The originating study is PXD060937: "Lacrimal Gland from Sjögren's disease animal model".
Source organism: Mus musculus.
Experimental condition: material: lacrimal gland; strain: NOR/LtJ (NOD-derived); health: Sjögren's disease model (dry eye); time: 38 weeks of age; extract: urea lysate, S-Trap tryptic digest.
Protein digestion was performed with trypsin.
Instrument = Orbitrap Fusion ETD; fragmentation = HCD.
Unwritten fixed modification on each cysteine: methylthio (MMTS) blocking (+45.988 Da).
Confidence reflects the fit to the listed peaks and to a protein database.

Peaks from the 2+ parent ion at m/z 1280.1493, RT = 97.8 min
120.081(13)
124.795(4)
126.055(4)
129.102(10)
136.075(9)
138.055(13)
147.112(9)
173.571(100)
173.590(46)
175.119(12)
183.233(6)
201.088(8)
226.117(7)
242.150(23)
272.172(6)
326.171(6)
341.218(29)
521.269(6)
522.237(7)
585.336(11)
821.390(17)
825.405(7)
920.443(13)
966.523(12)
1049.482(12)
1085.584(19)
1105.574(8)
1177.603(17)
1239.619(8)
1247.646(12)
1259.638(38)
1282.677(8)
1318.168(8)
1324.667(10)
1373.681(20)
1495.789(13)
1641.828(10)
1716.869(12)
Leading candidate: IQVISQSSTELNPIEVAIDEMSR
Match probability: 90%
Elemental formula: C108H183N29O40S; Monoisotopic mass: 2558.2898 Da; Mass error: -2.2 ppm; Explained intensity: 33%; Backbone bonds with an ion: 10 of 22; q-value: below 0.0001; Source protein: Dedicator of cytokinesis protein 10 (Dock10, Q8BZN6); Organism: Mus musculus
Peaks accounted for:
- y11, 1259.638
- b3, 341.218
- b2, 242.150
- y12, 1373.681
- y7, 821.390
- y8, 920.443
- y15, 1716.869
- y9, 1049.482
- y1, 175.119
- b12-H2O, 1282.677
- y4, 522.237